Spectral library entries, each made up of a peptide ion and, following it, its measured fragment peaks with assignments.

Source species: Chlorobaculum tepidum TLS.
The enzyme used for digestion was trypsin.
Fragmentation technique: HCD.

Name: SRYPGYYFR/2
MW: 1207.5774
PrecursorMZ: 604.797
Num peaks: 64
185.091 16
186.124 12
187.107 6
190.097 10
202.118 5
209.104 7
212.103 6
213.087 12
214.118 8
227.102 6
227.113 74 b(2)-NH3
235.108 6
240.134 6
244.140 30 b(2)
250.595 5
259.075 7
277.250 5
283.145 6
284.123 7
290.149 5
297.732 5
305.161 15 y(2)-NH3
318.145 13 int(YPG)
344.868 5
350.171 8
379.208 7 a(3)
390.176 6 b(3)-NH3
401.698 15 y(6)(2+)
453.213 10
463.227 6
468.222 7 y(3)-NH3
470.199 14
485.249 9 y(3)
500.840 5
513.269 9
548.267 6
561.280 13 b(5)
563.799 8
577.265 24
589.791 5
595.793 11 precursor-H2O(2+)
696.344 13 a(6)
705.337 21 y(5)
724.342 29 b(6)
762.377 13
785.366 9 y(6)-NH3
787.403 11
788.397 10
797.424 5
802.388 100 y(6)
857.485 12
859.411 27 a(7)
871.015 5
885.454 7
887.406 24 b(7)
896.478 9
965.452 43 y(7)
995.556 5
996.470 6
1006.474 16 a(8)
1034.472 11 b(8)
1052.480 7
1111.501 8
1218.786 5
Est. probability: 0.99

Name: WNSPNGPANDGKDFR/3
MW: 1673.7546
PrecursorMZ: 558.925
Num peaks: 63
185.092 5 int(SP)
185.164 9
186.124 6 int(GK)
187.087 5
199.180 18
201.102 6
212.102 11 int(PN)
214.097 24
217.082 6
226.082 6
237.864 5
241.094 6
243.497 5
281.125 10
283.141 6 int(PAN)
284.103 25 b(2)-NH3
284.122 5
288.064 6
300.155 6
301.130 14 b(2)
301.188 8
322.187 100 y(2)
325.129 6
341.145 15
353.124 13
373.118 19
373.525 6
377.183 8
387.167 8
402.235 9
437.214 20 y(3)
463.229 6
473.253 5
501.303 11
510.252 23 y(9)(2+)
518.776 12
526.790 5
530.248 6 y(10)-NH3(2+)
538.760 19 y(10)(2+)
550.279 7
571.320 30
595.779 9 y(11)(2+)
615.346 28
622.329 23 y(5)
636.296 7
644.306 28 y(12)(2+)
687.820 11 y(13)(2+)
699.410 6
728.428 21
737.357 12 y(6)
851.400 15 y(7)
892.423 18
922.439 17 y(8)
966.435 8
1001.597 7
1001.745 7
1001.879 7
1002.470 9 y(9)-NH3
1019.490 26 y(9)
1076.510 29 y(10)
1190.556 17 y(11)
1328.515 7
1646.001 6
Est. probability: 0.99